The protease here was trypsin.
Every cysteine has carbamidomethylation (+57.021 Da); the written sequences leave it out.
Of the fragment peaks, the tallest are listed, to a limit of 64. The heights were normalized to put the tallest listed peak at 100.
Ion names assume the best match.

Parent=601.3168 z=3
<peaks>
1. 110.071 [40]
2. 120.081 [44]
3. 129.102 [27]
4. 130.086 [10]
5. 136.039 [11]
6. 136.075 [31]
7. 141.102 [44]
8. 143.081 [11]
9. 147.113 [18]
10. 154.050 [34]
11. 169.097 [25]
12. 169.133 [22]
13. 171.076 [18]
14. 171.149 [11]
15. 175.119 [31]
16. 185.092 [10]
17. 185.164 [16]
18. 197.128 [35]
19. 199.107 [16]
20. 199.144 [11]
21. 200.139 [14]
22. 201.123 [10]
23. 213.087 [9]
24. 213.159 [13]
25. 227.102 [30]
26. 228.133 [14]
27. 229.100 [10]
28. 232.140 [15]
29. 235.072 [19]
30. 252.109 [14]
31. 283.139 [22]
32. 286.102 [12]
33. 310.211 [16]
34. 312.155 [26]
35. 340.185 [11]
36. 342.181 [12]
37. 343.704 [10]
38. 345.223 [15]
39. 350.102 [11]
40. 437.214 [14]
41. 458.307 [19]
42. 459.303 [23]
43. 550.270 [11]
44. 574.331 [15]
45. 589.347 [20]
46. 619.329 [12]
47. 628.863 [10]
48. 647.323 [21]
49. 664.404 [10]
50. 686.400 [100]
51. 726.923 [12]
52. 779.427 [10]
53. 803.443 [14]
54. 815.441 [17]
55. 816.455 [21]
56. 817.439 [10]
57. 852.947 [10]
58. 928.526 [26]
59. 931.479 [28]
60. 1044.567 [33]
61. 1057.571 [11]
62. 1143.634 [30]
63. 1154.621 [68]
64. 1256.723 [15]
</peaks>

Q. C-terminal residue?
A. R, that is, arginine.

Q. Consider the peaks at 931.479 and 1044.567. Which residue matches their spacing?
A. The residue matching the gap of 113.088 is leucine or isoleucine (L/I), residue mass 113.084.

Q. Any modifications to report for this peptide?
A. Yes - oxidation on M2.

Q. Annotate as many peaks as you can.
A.
175.12,y1 +R
232.14,y2 +G
459.30,y4 +KV
574.33,y5 +D
816.46,y7 +EI
931.48,y8 +D
1044.57,y9 +L
1143.63,y10 +V
1256.72,y11 +I
628.86,y11^2
726.92,y13^2 +PV
235.07,b2 +SM(ox)
350.10,b3 +D
171.08,b2-CH4SO
286.10,b3-CH4SO
310.21,internal-PVI
312.16,internal-DPV

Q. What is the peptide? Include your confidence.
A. SM(ox)DPVIVLDEIDKVGR [0.99]

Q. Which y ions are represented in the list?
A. y1, y2, y4, y5, y7, y8, y9, y10, y11 and y13.

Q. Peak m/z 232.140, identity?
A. mz=232.140; ion=y2; description=the last 2 residues (GR), charge 1+

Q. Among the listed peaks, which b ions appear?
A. b2 and b3.

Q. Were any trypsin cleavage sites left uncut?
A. Cleavage did not occur after K13; the total is 1.